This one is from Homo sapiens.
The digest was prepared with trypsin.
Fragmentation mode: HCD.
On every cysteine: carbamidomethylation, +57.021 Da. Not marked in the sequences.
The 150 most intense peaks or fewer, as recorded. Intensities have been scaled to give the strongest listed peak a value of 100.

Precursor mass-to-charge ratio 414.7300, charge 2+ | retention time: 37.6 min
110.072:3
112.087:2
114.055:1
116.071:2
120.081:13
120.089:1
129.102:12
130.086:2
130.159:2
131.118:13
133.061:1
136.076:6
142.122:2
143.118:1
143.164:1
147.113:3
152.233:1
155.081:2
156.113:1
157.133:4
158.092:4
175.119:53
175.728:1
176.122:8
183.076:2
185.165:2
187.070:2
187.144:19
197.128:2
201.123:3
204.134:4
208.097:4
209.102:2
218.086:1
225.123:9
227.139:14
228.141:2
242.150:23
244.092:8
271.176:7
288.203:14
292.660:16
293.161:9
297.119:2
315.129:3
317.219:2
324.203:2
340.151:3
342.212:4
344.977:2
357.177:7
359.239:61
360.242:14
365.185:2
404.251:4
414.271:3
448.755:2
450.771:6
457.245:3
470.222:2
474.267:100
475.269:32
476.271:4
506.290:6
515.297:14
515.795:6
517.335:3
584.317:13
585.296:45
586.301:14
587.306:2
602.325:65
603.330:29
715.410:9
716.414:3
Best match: (ac)-ALQDAIR (0.65); else (ac)-ALQDALR (0.30)
The I/L forms fit the peaks equally well.
Measured neutral mass: 827.445 Da
Assigned peaks, taking the likeliest candidate: immonium R-17 at 112.09, b1 at 114.06, y1-17 at 158.09, y1 at 175.12, y1+i at 176.12, internal DA at 187.07, b2 at 227.14, b2+i at 228.14, internal LQ at 242.15, internal QD at 244.09, y2-17 at 271.18, y2 at 288.20, y5-18^2 at 292.66, y5-18^2+i at 293.16, internal QDA at 315.13, y3-17 at 342.21, internal LQD at 357.18, y3 at 359.24, y3+i at 360.24, y4-17 at 457.25, b4 at 470.22, y4 at 474.27, y4+i at 475.27, y4+2i at 476.27, y5-18 at 584.32, y5-17 at 585.30, y5-17+i at 586.30, y5-17+2i at 587.31, y5 at 602.33, y5+i at 603.33, y6 at 715.41, y6+i at 716.41